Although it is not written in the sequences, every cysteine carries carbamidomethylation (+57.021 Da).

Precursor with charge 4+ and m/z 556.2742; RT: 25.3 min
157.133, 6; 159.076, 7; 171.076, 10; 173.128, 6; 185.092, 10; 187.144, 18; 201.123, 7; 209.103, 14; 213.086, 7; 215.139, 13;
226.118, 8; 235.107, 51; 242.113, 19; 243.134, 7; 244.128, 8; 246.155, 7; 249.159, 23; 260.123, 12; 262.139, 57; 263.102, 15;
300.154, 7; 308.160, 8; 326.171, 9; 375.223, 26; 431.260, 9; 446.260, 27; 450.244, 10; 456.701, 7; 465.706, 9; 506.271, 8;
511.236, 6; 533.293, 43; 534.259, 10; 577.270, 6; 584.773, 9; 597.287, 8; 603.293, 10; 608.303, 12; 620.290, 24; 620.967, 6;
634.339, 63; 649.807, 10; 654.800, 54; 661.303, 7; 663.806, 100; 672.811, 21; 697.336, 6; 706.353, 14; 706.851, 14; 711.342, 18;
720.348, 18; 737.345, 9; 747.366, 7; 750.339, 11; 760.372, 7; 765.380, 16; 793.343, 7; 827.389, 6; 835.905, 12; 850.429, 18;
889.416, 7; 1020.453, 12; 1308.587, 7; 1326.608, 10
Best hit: ETIAHTDDRFASIMTSALDK
P(correct): 0.90
Chemical formula: C94H152N26O34S
Share of listed intensity explained: 59%
Cleavages seen: 9 of 19
Species: Coprothermobacter proteolyticus
Observed mass: 2221.068 Da
Peak labels:
157.133, 6 unknown; 159.076, 7 int(AS); 171.076, 10 unknown; 173.128, 6 int(SI-CO); 185.092, 10 unknown; 187.144, 18 int(TI-CO); 201.123, 7 int(SI); 209.103, 14 int(AH); 213.086, 7 b2-H2O; 215.139, 13 int(TI);
226.118, 8 unknown; 235.107, 51 unknown; 242.113, 19 int(TSA-H2O); 243.134, 7 unknown; 244.128, 8 y2-H2O; 246.155, 7 unknown; 249.159, 23 unknown; 260.123, 12 int(TSA); 262.139, 57 y2; 263.102, 15 unknown;
300.154, 7 int(ALD); 308.160, 8 unknown; 326.171, 9 b3-H2O; 375.223, 26 y3; 431.260, 9 unknown; 446.260, 27 y4; 450.244, 10 unknown; 456.701, 7 unknown; 465.706, 9 unknown; 506.271, 8 unknown;
511.236, 6 b9-H2O^2; 533.293, 43 y5; 534.259, 10 unknown; 577.270, 6 unknown; 584.773, 9 b10-H2O^2; 597.287, 8 unknown; 603.293, 10 y16^3; 608.303, 12 unknown; 620.290, 24 b11-H2O^2; 620.967, 6 unknown;
634.339, 63 y6; 649.807, 10 unknown; 654.800, 54 unknown; 661.303, 7 unknown; 663.806, 100 b12-H2O^2; 672.811, 21 b12^2; 697.336, 6 unknown; 706.353, 14 unknown; 706.851, 14 unknown; 711.342, 18 unknown;
720.348, 18 b13-H2O^2; 737.345, 9 unknown; 747.366, 7 y7-H2O; 750.339, 11 b7-H2O; 760.372, 7 unknown; 765.380, 16 y7; 793.343, 7 unknown; 827.389, 6 y15-NH3^2; 835.905, 12 y15^2; 850.429, 18 unknown;
889.416, 7 unknown; 1020.453, 12 unknown; 1308.587, 7 unknown; 1326.608, 10 b12-H2O

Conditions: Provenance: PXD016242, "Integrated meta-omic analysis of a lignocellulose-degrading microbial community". Sample conditions: organism: SEM1b microbial consortium (Ruminiclostridium thermocellum, Coprothermobacter proteolyticus, Methanothermobacter thermautotrophicus and others); material: cells from culture; medium: spruce cellulose medium; time: 18 h. Digestion was done with trypsin. The fragmentation method was HCD, and the measurements were made on Q Exactive.